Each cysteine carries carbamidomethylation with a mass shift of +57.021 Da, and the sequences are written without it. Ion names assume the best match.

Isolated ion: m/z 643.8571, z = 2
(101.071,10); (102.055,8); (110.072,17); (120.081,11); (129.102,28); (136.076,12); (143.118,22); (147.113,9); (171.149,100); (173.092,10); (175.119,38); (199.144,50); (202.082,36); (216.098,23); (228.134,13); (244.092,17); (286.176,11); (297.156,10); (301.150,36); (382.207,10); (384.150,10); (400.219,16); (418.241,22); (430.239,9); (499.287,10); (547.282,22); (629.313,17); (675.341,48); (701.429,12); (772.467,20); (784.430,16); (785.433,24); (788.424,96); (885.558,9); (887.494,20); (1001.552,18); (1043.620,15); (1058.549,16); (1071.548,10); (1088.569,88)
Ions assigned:
y(1) +R	175.12
y(4) +SGV	418.24
y(5) +E	547.28
y(6) +Q	675.34
y(7) +L	788.42
y(8) +V	887.49
y(10) +SN	1088.57
b(2) +VV	199.14
b(3) +S	286.18
b(4) +N	400.22
b(5) +V	499.29
y(10)-NH3	1071.55
b(4)-H2O	382.21
a(2)	171.15
int. SN	202.08
int. VSN	301.15
Q immonium	101.07
E immonium	102.06
Peptide: VVSNVLQESGVR
Estimated confidence: 0.99
Alternatives: none found
Chemical formula: C54H95N17O19; Error: +0.5 ppm; Bonds covered: 8 of 11; Residues whose order the peaks leave open: S9-V11

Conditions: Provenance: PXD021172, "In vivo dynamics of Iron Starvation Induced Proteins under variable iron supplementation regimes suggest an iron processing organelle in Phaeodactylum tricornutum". Biological source: Phaeodactylum tricornutum. Conditions of this sample: material: cells. For digestion, trypsin was used. Instrument for these spectra: Q Exactive Plus.